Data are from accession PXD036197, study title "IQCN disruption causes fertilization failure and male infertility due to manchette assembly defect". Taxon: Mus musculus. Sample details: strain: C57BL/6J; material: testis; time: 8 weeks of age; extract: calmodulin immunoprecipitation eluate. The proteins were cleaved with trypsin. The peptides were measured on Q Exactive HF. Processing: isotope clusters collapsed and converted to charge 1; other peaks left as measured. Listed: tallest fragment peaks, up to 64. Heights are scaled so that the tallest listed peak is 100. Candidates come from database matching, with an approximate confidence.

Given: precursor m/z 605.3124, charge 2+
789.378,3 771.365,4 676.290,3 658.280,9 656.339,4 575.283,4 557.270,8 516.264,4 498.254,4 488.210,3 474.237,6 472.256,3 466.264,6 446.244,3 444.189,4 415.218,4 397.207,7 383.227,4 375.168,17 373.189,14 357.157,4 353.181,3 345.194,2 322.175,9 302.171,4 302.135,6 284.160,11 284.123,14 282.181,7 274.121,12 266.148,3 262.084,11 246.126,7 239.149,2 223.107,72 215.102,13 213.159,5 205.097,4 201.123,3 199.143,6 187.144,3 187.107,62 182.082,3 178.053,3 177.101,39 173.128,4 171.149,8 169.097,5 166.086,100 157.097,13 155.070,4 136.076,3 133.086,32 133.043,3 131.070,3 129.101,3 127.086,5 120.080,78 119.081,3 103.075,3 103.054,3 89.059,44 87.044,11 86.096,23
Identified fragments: 166.086: y1 +F, 223.107: y2 +G, 322.175: y3 +V, 215.102: b2 +DV, 302.135: b3 +S, 415.218: b4 +L, 516.264: b5 +T, 676.290: b6 +C[Carbamidomethyl], 789.378: b7 +L, 205.097: y2-H2O, 284.123: b3-H2O, 397.207: b4-H2O, 498.254: b5-H2O, 658.280: b6-H2O, 771.365: b7-H2O, 187.107: a2, 129.101: int VG-CO, 157.097: int VG, 171.149: int VV-CO, 173.128: int SL-CO, 199.143: int VV, 201.123: int SL, 213.159: int LV, 246.126: int C[Carbamidomethyl]L-CO, 262.084: int TC[Carbamidomethyl], 274.121: int C[Carbamidomethyl]L, 284.160: int SLT-H2O, 302.171: int SLT, 357.157: int LTC[Carbamidomethyl]-H2O, 373.189: int C[Carbamidomethyl]LV, 375.168: int LTC[Carbamidomethyl], 472.256: int C[Carbamidomethyl]LVV, 474.237: int TC[Carbamidomethyl]LV, 86.096: Imm-L/I, 120.080: Imm-F, 133.043: Imm-C(cam)
Suggested sequence: DVSLTC[Carbamidomethyl]LVVGF 99%
Formula: C54H88N12O17S; Calculated mass: 1208.6111 Da; Precursor error: -0.7 ppm; Intensity explained: 72%; Backbone bonds with an ion: 9 of 10; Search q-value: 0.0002; Precursor neutral mass: 1208.610 Da; Termini: one end was not made by the enzyme; Stretches of unproven order: D1-V2